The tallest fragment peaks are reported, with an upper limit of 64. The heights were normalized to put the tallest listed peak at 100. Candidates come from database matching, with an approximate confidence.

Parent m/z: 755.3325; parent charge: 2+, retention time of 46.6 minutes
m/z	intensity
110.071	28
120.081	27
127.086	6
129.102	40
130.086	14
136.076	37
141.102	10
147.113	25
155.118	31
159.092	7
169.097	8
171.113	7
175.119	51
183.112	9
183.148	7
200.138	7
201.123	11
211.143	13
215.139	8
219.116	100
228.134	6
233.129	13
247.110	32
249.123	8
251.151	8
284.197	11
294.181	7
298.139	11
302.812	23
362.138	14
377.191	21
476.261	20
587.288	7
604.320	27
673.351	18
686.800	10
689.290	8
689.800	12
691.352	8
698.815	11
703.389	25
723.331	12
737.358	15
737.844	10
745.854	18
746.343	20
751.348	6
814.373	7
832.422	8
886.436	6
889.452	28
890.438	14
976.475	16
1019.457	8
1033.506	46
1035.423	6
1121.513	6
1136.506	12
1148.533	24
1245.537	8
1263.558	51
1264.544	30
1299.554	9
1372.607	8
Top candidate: M(+15.99)VDDGSGEVQVW(+15.99)R 0.90
Molecular formula: C62H96N18O24S
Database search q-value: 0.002
Species: Mus musculus
Explained peaks: y1 175.119, y2 377.191, y3 476.261, y4 604.320, y5 703.389, y7 889.452, y8 976.475, y9 1033.506, y10 1148.533, y11 1263.558, b2 247.110, b3 362.138, y4-NH3 587.288, y11-H2O 1245.537, b2-CH4SO 183.112, b3-CH4SO 298.139, a2 219.116, p-CH4SO 2+ 723.331, internal-VQ-CO 200.138, internal-VQ 228.134, Imm-W 159.092

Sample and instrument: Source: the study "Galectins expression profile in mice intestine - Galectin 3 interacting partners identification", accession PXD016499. The sample originates from Mus musculus. Conditions of this sample: strain: C57BL/6; material: jejunum enterocytes. Proteins were proteolysed with trypsin. Fragmentation was carried out by HCD.